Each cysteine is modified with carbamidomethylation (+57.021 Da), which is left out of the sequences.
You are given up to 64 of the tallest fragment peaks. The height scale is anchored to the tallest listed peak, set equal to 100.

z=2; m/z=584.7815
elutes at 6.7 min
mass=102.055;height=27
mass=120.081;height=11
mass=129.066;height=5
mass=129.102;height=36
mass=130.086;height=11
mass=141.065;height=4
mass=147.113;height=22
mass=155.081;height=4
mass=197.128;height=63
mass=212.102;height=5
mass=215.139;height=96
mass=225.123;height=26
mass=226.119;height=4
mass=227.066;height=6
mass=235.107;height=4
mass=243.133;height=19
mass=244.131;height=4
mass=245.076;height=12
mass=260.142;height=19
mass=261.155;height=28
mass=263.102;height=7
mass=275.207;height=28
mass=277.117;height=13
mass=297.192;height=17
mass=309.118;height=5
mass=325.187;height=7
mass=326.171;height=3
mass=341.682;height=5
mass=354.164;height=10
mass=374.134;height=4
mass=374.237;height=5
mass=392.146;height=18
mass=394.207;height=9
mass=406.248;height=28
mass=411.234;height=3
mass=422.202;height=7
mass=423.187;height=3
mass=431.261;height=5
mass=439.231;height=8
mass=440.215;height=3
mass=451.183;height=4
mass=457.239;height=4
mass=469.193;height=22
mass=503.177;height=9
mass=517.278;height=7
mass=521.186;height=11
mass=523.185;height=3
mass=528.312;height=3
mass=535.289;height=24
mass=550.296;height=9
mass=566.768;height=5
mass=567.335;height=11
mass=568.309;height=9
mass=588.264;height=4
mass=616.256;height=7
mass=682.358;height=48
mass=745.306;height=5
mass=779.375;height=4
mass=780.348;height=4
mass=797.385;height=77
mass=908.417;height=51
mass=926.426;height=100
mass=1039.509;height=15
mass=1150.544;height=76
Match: ELEDFEMKK (prob. 99%)
Modifications: none
Elemental formula: C51H81N11O18S
Calculated monoisotopic mass: 1167.5482 Da
Intensity explained: 70%
Cleavages seen: 8 of 8
Precursor neutral mass: 1167.548 Da
What each peak is:
mass=102.055;height=27 "a1"
mass=120.081;height=11 "imm(F)"
mass=129.066;height=5 "?"
mass=129.102;height=36 "y1-H2O"
mass=130.086;height=11 "y1-NH3"
mass=141.065;height=4 "?"
mass=147.113;height=22 "y1"
mass=155.081;height=4 "?"
mass=197.128;height=63 "?"
mass=212.102;height=5 "?"
mass=215.139;height=96 "a2"
mass=225.123;height=26 "b2-H2O"
mass=226.119;height=4 "?"
mass=227.066;height=6 "internal ED-H2O"
mass=235.107;height=4 "internal DF-CO"
mass=243.133;height=19 "b2"
mass=244.131;height=4 "?"
mass=245.076;height=12 "internal ED"
mass=260.142;height=19 "internal MK"
mass=261.155;height=28 "?"
mass=263.102;height=7 "internal DF"
mass=275.207;height=28 "y2"
mass=277.117;height=13 "internal FE"
mass=297.192;height=17 "?"
mass=309.118;height=5 "?"
mass=325.187;height=7 "?"
mass=326.171;height=3 "?"
mass=341.682;height=5 "y5++"
mass=354.164;height=10 "b3-H2O"
mass=374.134;height=4 "internal EDF-H2O"
mass=374.237;height=5 "?"
mass=392.146;height=18 "internal EDF"
mass=394.207;height=9 "?"
mass=406.248;height=28 "y3"
mass=411.234;height=3 "?"
mass=422.202;height=7 "?"
mass=423.187;height=3 "?"
mass=431.261;height=5 "?"
mass=439.231;height=8 "?"
mass=440.215;height=3 "?"
mass=451.183;height=4 "?"
mass=457.239;height=4 "?"
mass=469.193;height=22 "b4-H2O"
mass=503.177;height=9 "?"
mass=517.278;height=7 "y4-H2O"
mass=521.186;height=11 "internal EDFE"
mass=523.185;height=3 "internal DFEM"
mass=528.312;height=3 "?"
mass=535.289;height=24 "y4"
mass=550.296;height=9 "?"
mass=566.768;height=5 "?"
mass=567.335;height=11 "?"
mass=568.309;height=9 "?"
mass=588.264;height=4 "?"
mass=616.256;height=7 "b5-H2O"
mass=682.358;height=48 "y5"
mass=745.306;height=5 "b6-H2O"
mass=779.375;height=4 "y6-H2O"
mass=780.348;height=4 "?"
mass=797.385;height=77 "y6"
mass=908.417;height=51 "y7-H2O"
mass=926.426;height=100 "y7"
mass=1039.509;height=15 "y8"
mass=1150.544;height=76 "?"

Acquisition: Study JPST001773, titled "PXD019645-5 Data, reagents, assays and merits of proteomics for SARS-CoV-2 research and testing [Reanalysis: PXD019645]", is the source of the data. The digesting enzyme was trypsin. Instrument: Orbitrap Fusion Lumos.